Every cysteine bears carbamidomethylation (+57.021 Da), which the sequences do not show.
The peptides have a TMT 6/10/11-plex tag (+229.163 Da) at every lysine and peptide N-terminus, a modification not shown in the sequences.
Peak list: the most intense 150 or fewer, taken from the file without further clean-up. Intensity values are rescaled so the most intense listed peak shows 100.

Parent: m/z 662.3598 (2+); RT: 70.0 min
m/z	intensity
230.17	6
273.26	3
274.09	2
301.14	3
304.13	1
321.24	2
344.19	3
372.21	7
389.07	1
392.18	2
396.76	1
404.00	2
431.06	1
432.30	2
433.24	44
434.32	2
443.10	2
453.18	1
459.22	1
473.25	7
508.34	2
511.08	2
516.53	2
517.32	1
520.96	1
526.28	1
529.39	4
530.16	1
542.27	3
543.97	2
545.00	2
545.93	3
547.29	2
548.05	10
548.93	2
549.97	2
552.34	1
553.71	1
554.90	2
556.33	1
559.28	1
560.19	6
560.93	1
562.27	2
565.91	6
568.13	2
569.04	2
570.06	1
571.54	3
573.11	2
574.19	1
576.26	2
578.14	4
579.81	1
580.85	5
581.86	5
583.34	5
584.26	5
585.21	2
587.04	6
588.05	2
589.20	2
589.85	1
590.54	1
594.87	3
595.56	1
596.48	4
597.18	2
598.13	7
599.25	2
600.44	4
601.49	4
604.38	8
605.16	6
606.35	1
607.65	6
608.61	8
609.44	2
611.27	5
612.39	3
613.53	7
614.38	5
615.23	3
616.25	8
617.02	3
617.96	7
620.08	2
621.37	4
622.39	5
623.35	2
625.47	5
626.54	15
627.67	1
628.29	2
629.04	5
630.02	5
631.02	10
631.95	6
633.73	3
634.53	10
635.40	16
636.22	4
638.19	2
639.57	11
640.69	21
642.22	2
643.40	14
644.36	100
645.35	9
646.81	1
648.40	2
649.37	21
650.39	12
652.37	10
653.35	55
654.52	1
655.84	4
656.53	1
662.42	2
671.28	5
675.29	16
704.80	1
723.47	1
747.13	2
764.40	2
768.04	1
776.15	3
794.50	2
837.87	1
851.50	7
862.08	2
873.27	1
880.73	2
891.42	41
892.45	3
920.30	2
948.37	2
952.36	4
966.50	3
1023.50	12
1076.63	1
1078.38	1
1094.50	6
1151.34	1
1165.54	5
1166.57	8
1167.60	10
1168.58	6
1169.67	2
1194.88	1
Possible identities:
1. AATSDTDGK, 99%
Modified residues: only the fixed ones
Matched intensity: 30%
Precursor neutral mass: 1322.705 Da
Termini: one end was not made by the enzyme
Peak identities:
- 273.26: a1
- 301.14: b1
- 344.19: a2
- 372.21: b2
- 433.24: y2
- 434.32: y2 isotope
- 473.25: b3
- 542.27: b4-H2O
- 649.37: y4
- 650.39: y4 isotope
- 653.35: precursor-H2O^2
- 675.29: b5
- 764.40: y5
- 851.50: y6
- 891.42: b7
- 892.45: b7 isotope
- 948.37: b8
- 952.36: y7
- 1023.50: y8

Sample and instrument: Sampled organism(s): Rattus norvegicus. Recorded for this sample: strain: Han Wistar (RjHan:WI); time: 12 weeks on diet; diet: CDAA and CSAA animals mixed in one TMT plex. Protein cleavage by trypsin. Instrument: Orbitrap Fusion Lumos; fragmentation: CID. Fragment m/z values are accurate only to about 0.5.